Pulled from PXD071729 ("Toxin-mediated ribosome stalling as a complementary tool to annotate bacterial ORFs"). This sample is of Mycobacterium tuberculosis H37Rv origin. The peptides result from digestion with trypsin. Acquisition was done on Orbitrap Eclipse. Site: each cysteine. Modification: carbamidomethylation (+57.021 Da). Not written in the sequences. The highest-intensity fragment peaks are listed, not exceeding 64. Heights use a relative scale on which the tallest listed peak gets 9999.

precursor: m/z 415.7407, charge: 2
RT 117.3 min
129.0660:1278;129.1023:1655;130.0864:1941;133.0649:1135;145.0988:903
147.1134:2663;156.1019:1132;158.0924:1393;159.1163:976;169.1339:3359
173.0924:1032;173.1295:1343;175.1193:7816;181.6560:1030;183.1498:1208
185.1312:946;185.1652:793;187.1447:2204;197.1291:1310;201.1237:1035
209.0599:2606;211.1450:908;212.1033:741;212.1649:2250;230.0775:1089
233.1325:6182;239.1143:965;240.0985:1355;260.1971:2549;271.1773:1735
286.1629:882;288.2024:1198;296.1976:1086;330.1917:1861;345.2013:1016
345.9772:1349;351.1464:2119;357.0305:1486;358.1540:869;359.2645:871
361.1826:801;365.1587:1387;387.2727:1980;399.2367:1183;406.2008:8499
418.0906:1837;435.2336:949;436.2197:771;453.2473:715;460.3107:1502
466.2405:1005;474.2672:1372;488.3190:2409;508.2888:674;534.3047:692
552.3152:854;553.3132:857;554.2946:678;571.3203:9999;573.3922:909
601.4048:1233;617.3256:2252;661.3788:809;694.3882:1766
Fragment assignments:
y1-NH3+: 158.0924
y1+: 175.1193
b2+: 230.0775
y2-NH3+: 271.1773
y2+: 288.2024
y3+: 387.2727
y4+: 488.3190
y5+: 601.4048
Plausible peptides:
1. DNLTVLR | 99%
Calculated mass: 829.4658 Da; Mass error: +1.3 ppm; Bonds covered: 5 of 6; Taxon: Mycobacterium tuberculosis; Residues whose order the peaks leave open: D1-N2